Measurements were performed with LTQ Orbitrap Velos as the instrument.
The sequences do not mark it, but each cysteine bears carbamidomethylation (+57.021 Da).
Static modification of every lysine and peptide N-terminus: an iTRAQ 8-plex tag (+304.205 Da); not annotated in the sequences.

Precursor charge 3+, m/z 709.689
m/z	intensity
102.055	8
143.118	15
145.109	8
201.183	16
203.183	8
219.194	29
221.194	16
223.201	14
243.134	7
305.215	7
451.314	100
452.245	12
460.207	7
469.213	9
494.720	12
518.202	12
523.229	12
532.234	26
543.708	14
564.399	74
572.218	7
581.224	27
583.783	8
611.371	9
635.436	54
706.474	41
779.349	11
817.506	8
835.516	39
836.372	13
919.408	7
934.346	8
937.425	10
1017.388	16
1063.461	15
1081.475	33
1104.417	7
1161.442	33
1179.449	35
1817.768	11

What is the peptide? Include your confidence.
M[+15.9949]ES[+79.9663]EGTSGIEAALK
Confidence in the match: 99%
Runners-up: none found

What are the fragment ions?
y1 451.314
y2 564.399
y3 635.436
y4 706.474
y5 835.516
b8 1179.449
b8-H2O 1161.442
b8-H3PO4 1081.475
b6-H2O 1017.388
b5-H3PO4 836.372
b1 452.245
b4-H3PO4 779.349
b6-H3PO4 937.425
y5-H2O 817.506
E immonium 102.055
b5 934.346
tag ion 305.215
b7-H2O 1104.417
IE internal 243.134